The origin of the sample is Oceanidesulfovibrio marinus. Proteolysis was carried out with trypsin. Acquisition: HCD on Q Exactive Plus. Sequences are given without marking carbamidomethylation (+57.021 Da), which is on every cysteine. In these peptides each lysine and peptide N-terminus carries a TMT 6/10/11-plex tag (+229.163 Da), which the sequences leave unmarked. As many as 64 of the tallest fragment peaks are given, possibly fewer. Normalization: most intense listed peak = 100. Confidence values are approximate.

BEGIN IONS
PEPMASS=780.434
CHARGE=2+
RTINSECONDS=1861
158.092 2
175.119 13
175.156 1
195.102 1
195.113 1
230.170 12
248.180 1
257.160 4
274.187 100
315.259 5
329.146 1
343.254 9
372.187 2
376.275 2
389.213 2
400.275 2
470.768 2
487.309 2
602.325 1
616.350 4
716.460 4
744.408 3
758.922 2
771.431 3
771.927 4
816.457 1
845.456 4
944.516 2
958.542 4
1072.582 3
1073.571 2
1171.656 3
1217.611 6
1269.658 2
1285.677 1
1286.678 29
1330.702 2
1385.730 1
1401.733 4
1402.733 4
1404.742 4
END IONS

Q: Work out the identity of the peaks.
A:
m/z 175.119: y1
m/z 274.187: y2
m/z 389.213: y3
m/z 602.325: y5
m/z 816.457: y7
m/z 944.516: y8
m/z 1217.611: y11
m/z 343.254: b1
m/z 400.275: b2
m/z 487.309: b3
m/z 616.350: b4
m/z 744.408: b5
m/z 845.456: b6
m/z 958.542: b7
m/z 1072.582: b8
m/z 1171.656: b9
m/z 1286.678: b10
m/z 158.092: y1-NH3
m/z 257.160: y2-NH3
m/z 372.187: y3-NH3
m/z 1269.658: b10-NH3
m/z 315.259: a1
m/z 771.431: p-H2O²⁺
m/z 771.927: p-NH3²⁺
m/z 329.146: internal NVD
m/z 230.170: whole tag

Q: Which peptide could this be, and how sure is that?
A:
* LGSEQTINVDVR | secure

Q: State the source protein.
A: GAF domain-containing protein (DQK91_13385, A0A6P1ZES4), residues 332 to 343.

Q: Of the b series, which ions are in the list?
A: b1, b2, b3, b4, b5, b6, b7, b8, b9 and b10.